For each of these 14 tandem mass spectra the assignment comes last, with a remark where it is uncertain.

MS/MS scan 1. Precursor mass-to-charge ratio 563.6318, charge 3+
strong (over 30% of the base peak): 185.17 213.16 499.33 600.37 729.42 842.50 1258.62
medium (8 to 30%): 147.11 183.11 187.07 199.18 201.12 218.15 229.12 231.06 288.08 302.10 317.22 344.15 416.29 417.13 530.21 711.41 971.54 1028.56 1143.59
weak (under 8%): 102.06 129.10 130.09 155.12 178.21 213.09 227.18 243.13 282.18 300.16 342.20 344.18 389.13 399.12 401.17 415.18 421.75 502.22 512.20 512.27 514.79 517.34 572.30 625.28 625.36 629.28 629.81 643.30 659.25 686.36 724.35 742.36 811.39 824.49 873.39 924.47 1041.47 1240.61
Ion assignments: nothing assigned
Peptide: no confident match

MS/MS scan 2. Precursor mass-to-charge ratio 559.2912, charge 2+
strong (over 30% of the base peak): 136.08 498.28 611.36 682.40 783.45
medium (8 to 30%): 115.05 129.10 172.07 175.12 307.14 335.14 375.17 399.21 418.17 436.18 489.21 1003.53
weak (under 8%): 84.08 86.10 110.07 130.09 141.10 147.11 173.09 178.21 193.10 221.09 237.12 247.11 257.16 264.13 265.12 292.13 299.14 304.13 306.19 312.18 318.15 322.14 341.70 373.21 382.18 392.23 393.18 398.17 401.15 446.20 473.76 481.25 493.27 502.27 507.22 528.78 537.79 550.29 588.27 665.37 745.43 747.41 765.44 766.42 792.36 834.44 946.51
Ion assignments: 175.12: y1 | 312.18: y2 | 399.21: y3 | 498.28: y4 | 611.36: y5 | 306.19: y5^2 | 682.40: y6 | 341.70: y6^2 | 783.45: y7 | 392.23: y7^2 | 946.51: y8 | 473.76: y8^2 | 1003.53: y9 | 502.27: y9^2 | 382.18: y3-NH3 | 481.25: y4-NH3 | 665.37: y6-NH3 | 765.44: y7-H2O | 766.42: y7-NH3 | 493.27: y9-H2O^2 | 173.09: internal TA | 193.10: internal GY-CO | 221.09: internal GY | 237.12: internal YT-CO | 247.11: internal YT-H2O | 265.12: internal YT | 304.13: internal GYT-H2O | 322.14: internal GYT | 393.18: internal GYTA | 86.10: imm(L/I) | 110.07: imm(H) | 136.08: imm(Y)
Peptide: [Acetyl]-AGYTAIVSHR at M+1
Chance of being right: 90%

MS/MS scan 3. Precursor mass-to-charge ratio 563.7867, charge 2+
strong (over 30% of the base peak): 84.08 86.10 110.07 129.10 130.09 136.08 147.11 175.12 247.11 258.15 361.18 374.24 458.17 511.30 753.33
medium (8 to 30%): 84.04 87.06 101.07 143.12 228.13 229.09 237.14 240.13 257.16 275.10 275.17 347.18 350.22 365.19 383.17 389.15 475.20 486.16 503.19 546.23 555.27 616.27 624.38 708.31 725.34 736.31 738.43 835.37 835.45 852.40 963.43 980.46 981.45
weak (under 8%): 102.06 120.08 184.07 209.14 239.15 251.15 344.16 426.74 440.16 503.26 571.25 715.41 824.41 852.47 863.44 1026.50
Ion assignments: 147.11: y1 | 275.17: y2 | 374.24: y3 | 511.30: y4 | 624.38: y5 | 738.43: y6 | 852.47: y7 | 426.74: y7^2 | 275.10: b2 | 389.15: b3 | 503.19: b4 | 616.27: b5 | 753.33: b6 | 852.40: b7 | 980.46: b8 | 129.10: y1-H2O | 130.09: y1-NH3 | 257.16: y2-H2O | 258.15: y2-NH3 | 835.45: y7-NH3 | 486.16: b4-NH3 | 736.31: b6-NH3 | 835.37: b7-NH3 | 963.43: b8-NH3 | 84.04: a1 | 247.11: a2 | 475.20: a4 | 725.34: a6 | 824.41: a7 | 555.27: prec-NH3^2 | 209.14: internal HV-CO | 228.13: internal NL | 229.09: internal NN | 237.14: internal HV | 251.15: internal LH | 350.22: internal LHV | 365.19: internal NLH | 84.08: imm(K-NH3) | 86.10: imm(L/I) | 87.06: imm(N) | 101.07: imm(Q) | 102.06: imm(E) | 110.07: imm(H) | 136.08: imm(Y) | 981.45: b8 iso1
Peptide: [Glu->pyro-Glu]-EYNNLHVQK
Chance of being right: 99%

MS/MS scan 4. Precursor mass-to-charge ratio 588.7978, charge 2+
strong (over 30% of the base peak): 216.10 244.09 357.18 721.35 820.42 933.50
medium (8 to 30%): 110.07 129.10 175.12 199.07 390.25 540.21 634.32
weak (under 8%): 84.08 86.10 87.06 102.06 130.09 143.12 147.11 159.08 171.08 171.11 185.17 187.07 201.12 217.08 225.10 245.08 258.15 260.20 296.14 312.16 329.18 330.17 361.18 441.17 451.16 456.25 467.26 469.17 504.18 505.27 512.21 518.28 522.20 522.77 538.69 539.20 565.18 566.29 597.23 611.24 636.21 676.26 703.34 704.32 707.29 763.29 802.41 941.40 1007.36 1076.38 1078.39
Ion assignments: nothing assigned
Peptide: none found

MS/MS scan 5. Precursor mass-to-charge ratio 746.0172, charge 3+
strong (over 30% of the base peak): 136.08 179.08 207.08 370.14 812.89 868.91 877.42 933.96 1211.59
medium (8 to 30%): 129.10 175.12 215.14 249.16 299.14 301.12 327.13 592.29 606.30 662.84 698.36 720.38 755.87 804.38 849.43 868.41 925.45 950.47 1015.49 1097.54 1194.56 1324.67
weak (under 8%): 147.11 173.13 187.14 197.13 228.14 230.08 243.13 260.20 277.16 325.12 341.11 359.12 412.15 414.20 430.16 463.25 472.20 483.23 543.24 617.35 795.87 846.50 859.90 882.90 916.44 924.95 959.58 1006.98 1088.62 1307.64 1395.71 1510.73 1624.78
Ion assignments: 175.12: y1 | 463.25: y3 | 592.29: y4 | 720.38: y5 | 849.43: y6 | 950.47: y7 | 1097.54: y8 | 1211.59: y9 | 606.30: y9^2 | 1324.67: y10 | 662.84: y10^2 | 1395.71: y11 | 698.36: y11^2 | 1510.73: y12 | 755.87: y12^2 | 1624.78: y13 | 812.89: y13^2 | 877.42: y14^2 | 933.96: y15^2 | 1015.49: y16^2 | 1194.56: y9-NH3 | 1307.64: y10-NH3 | 804.38: y13-NH3^2 | 868.41: y14-H2O^2 | 868.91: y14-NH3^2 | 924.95: y15-H2O^2 | 925.45: y15-NH3^2 | 1006.98: y16-NH3^2 | 215.14: internal IE-CO | 228.14: internal LN | 230.08: internal ND | 243.13: internal IE | 249.16: internal YI-CO | 277.16: internal YI | 301.12: internal NDA | 341.11: internal END-H2O | 359.12: internal END | 414.20: internal NDAL | 430.16: internal ENDA | 472.20: internal IEND | 136.08: imm(Y)
Peptide: [Acetyl]-YYIENDALNFTEKEC[Carbamidomethyl]KR at M+1
Chance of being right: 99%

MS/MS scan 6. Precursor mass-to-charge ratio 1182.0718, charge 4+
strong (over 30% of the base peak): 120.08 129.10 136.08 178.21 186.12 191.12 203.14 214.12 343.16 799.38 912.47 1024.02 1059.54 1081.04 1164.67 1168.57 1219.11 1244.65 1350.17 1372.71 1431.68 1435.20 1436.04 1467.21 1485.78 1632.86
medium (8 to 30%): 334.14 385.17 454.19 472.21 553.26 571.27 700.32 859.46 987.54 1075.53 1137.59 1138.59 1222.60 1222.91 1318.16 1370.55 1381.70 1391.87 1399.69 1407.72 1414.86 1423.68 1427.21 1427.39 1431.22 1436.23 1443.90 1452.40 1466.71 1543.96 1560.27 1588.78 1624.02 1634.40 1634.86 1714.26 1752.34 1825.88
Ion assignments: 859.46: y7 | 987.54: y8 | 1244.65: y11 | 1372.71: y12 | 1485.78: y13 | 1632.86: y14 | 1024.02: y18^2 | 1081.04: y19^2 | 1137.59: y20^2 | 1219.11: y21^2 | 1350.17: y23^2 | 1431.68: y24^2 | 1467.21: y25^2 | 1560.27: y27^2 | 1588.78: y28^2 | 1752.34: y31^2 | 1168.57: y31^3 | 1222.91: y32^3 | 214.12: b2 | 343.16: b3 | 571.27: b5 | 700.32: b6 | 799.38: b7 | 912.47: b8 | 1059.54: b9 | 1222.60: b10 | 129.10: y1-H2O | 1318.16: y23-CH4SO^2 | 1399.69: y24-CH4SO^2 | 1435.20: y25-CH4SO^2 | 553.26: b5-H2O | 186.12: a2 | 385.17: internal PTEG | 472.21: internal PTEGS | 120.08: imm(F) | 136.08: imm(Y)
Peptide: NVEIDEVIFYPTEGSVAYN[Deamidated]M[Oxidation]YINGELDFLQGAEKNNLEEIK
Chance of being right: 75%
Other contenders: NVEIDEVIFYPTEGSVAYNM[Oxidation]YINGELDFLQGAEKNNLEEIK at M+1 (20%)
Either deamidation, or the instrument picked a heavier isotope.

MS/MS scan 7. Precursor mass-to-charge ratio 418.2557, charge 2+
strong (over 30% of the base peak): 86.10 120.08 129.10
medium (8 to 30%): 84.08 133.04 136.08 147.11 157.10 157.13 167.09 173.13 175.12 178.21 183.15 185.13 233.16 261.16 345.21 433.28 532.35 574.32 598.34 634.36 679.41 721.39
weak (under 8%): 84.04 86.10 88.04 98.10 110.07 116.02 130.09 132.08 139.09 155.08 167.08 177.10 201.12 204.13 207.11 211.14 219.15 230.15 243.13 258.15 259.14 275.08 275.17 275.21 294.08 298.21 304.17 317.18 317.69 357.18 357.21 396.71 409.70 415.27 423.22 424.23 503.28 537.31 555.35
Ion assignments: 147.11: y1 | 275.21: y2 | 433.28: y4 | 532.35: y5 | 679.41: y6 | 129.10: y1-H2O | 130.09: y1-NH3 | 415.27: y4-H2O | 258.15: internal VGT | 304.17: internal FVG | 84.08: imm(K-NH3) | 86.10: imm(L/I) | 120.08: imm(F)
Peptide: [Acetyl]-LFVGTKK at M+1
Chance of being right: 90%

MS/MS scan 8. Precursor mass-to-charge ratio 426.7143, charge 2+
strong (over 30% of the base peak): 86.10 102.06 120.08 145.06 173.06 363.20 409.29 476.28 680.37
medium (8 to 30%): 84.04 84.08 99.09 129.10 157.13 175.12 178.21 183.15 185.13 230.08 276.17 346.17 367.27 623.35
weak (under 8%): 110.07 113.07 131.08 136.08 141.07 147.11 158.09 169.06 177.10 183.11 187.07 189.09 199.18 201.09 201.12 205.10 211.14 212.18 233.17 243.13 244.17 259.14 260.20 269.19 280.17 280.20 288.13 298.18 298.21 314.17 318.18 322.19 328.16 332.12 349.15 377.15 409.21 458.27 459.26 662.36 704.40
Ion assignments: 175.12: y1 | 276.17: y2 | 363.20: y3 | 476.28: y4 | 623.35: y5 | 680.37: y6 | 158.09: y1-NH3 | 259.14: y2-NH3 | 346.17: y3-NH3 | 458.27: y4-H2O | 459.26: y4-NH3 | 662.36: y6-H2O | 201.09: a2 | 177.10: internal GF-CO | 183.11: internal LS-H2O | 189.09: internal ST | 201.12: internal LS | 205.10: internal GF | 318.18: internal GFL | 84.04: imm(E-H2O) | 86.10: imm(L/I) | 102.06: imm(E) | 120.08: imm(F)
Peptide: [Acetyl]-EGFLSTR at M+1
Chance of being right: 90%

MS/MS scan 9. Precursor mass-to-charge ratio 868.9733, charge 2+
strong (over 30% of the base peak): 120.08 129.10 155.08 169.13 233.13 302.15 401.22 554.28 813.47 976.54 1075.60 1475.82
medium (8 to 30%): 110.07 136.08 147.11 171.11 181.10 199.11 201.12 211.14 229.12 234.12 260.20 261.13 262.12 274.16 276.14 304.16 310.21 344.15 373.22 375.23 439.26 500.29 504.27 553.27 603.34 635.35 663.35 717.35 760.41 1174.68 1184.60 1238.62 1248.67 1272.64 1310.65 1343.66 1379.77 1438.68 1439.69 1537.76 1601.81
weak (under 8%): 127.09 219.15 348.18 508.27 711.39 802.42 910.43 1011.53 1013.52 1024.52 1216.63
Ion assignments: 147.11: y1 | 260.20: y2 | 375.23: y3 | 504.27: y4 | 603.34: y5 | 813.47: y7 | 976.54: y8 | 1075.60: y9 | 1174.68: y10 | 1475.82: y13 | 261.13: b2 | 760.41: b7 | 129.10: y1-H2O | 233.13: a2 | 127.09: internal PG-CO | 155.08: internal PG | 201.12: internal VE-CO | 211.14: internal LP | 229.12: internal VE | 302.15: internal PGF | 304.16: internal GFV | 310.21: internal PLV | 344.15: internal VED | 401.22: internal PGFV | 439.26: internal PLVE | 500.29: internal PGFVV | 554.28: internal PLVED | 663.35: internal PGFVVY | 120.08: imm(F) | 136.08: imm(Y)
Peptide: M[Oxidation]LPGFVVYPLVEDIK at M+1
Chance of being right: 99%

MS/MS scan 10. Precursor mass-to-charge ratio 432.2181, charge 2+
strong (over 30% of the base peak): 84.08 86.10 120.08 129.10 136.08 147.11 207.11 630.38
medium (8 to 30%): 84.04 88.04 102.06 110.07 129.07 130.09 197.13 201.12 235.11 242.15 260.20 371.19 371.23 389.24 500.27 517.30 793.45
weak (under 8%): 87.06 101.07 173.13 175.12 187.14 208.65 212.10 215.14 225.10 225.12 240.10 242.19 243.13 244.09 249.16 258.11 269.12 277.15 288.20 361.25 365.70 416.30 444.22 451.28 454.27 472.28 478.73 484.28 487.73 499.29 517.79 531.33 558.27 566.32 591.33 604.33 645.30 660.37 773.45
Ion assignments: 147.11: y1 | 260.20: y2 | 416.30: y3 | 531.33: y4 | 660.37: y5 | 129.10: y1-H2O | 130.09: y1-NH3 | 242.19: y2-H2O | 84.04: imm(E-H2O) | 84.08: imm(K-NH3) | 86.10: imm(L/I) | 88.04: imm(D) | 102.06: imm(E)
Peptide: SDEN[Deamidated]RLK at M+1
Chance of being right: 99%

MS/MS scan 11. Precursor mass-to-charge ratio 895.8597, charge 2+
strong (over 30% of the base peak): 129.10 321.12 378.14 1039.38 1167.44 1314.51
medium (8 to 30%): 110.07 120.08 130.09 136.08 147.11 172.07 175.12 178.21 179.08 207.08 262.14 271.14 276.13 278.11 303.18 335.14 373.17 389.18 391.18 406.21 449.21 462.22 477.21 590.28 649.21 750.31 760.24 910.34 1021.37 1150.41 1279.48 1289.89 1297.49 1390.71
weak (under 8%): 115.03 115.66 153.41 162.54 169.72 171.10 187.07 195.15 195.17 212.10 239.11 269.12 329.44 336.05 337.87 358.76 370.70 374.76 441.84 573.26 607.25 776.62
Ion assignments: 147.11: y1 | 262.14: y2 | 391.18: y3 | 462.22: y4 | 590.28: y5 | 750.31: y6 | 910.34: y7 | 1039.38: y8 | 1167.44: y9 | 1314.51: y10 | 129.10: y1-H2O | 130.09: y1-NH3 | 373.17: y3-H2O | 573.26: y5-NH3 | 1021.37: y8-H2O | 1150.41: y9-NH3 | 1297.49: y10-NH3 | 276.13: internal FQ | 120.08: imm(F) | 136.08: imm(Y)
Peptide: [Acetyl]-YN[Deamidated]GVFQEC[Carbamidomethyl]C[Carbamidomethyl]QAEDK
Chance of being right: 90%

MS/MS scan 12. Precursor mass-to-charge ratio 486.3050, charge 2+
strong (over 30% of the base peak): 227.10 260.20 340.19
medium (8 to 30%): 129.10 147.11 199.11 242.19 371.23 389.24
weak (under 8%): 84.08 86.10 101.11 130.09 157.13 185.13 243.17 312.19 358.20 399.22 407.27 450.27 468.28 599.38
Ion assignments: nothing assigned
Peptide: no confident match

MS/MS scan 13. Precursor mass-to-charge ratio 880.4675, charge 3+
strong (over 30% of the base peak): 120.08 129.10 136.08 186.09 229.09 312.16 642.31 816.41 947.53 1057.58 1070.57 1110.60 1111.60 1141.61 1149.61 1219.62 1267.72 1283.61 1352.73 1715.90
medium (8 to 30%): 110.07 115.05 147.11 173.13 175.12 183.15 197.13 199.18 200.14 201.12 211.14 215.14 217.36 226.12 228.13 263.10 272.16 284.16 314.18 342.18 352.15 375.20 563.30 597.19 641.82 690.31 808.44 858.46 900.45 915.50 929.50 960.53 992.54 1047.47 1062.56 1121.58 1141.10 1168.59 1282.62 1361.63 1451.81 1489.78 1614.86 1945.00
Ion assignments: nothing assigned
Peptide: unknown

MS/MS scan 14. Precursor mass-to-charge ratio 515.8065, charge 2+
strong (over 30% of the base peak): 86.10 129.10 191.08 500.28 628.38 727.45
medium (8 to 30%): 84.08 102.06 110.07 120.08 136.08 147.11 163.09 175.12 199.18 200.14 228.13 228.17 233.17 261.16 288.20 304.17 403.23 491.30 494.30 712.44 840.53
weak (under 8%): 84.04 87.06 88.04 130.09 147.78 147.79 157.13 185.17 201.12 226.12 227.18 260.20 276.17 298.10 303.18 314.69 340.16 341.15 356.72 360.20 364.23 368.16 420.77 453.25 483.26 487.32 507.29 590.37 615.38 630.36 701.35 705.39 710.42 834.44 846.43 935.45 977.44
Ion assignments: 175.12: y1 | 403.23: y3 | 500.28: y4 | 628.38: y5 | 314.69: y5^2 | 727.45: y6 | 364.23: y6^2 | 840.53: y7 | 420.77: y7^2 | 483.26: y4-NH3 | 710.42: y6-NH3 | 228.17: internal VK | 84.08: imm(K-NH3) | 86.10: imm(L/I) | 88.04: imm(D) | 120.08: imm(F)
Peptide: [Acetyl]-FIVKPLDR at M+1
Chance of being right: 90%

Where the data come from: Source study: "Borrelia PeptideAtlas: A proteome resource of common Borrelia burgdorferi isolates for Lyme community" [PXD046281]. Material from Borreliella burgdorferi was analysed. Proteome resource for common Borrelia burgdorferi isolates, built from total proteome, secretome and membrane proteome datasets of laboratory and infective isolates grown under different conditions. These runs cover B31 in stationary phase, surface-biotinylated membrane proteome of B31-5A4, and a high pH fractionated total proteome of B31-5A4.